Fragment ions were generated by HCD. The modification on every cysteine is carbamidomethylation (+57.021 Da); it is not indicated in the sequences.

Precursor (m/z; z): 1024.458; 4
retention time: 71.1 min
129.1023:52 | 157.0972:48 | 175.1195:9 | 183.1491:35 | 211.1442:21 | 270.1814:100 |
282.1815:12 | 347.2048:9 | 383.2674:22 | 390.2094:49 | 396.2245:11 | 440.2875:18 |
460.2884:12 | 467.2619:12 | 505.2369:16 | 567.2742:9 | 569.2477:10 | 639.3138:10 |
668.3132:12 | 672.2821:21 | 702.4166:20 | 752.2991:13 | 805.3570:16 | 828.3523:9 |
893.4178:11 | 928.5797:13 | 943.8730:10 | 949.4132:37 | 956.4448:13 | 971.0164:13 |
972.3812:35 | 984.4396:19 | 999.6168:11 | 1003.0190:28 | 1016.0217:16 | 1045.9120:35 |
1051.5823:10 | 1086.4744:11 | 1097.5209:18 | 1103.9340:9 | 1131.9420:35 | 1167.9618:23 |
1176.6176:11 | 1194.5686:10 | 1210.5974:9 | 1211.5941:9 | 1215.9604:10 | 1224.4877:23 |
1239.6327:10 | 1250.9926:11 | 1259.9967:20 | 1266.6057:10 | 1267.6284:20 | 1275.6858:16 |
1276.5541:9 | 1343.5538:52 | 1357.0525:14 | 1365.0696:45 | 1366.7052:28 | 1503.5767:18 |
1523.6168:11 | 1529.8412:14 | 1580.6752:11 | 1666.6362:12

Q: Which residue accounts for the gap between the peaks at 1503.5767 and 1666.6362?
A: Gap of 163.0595 observed, consistent with residue mass 163.0633 for tyrosine (Y).

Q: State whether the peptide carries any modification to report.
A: Yes, it is modified: carbamylation on the N-terminus.

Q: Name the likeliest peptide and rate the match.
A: (carb)-ILIGVCTHLGCVPIANAGDFGGYYCPCHGSHYDASGR (0.99)

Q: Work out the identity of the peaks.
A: 129.10 -> a1, 157.10 -> b1, 175.12 -> y1, 183.15 -> internal-PI-CO, 211.14 -> internal-PI, 270.18 -> b2, 282.18 -> internal-PIA, 383.27 -> b3, 390.21 -> y4, 396.22 -> internal-PIAN, 440.29 -> b4, 467.26 -> internal-PIANA, 505.24 -> y5, 672.28 -> y12++, 752.30 -> y13++, 805.36 -> y7, 943.87 -> y16++, 949.41 -> y9, 972.38 -> y17++, 1045.91 -> y18++, 1086.47 -> y10, 1131.94 -> y20++, 1215.96 -> y22-NH3++, 1224.49 -> y22++, 1239.63 -> a11, 1250.99 -> y23-H2O++, 1260.00 -> y23++, 1267.63 -> b11, 1343.55 -> y12, 1365.07 -> y25++, 1366.71 -> b12, 1503.58 -> y13, 1666.64 -> y14

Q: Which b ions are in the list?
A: b1, b2, b3, b4, b11 and b12.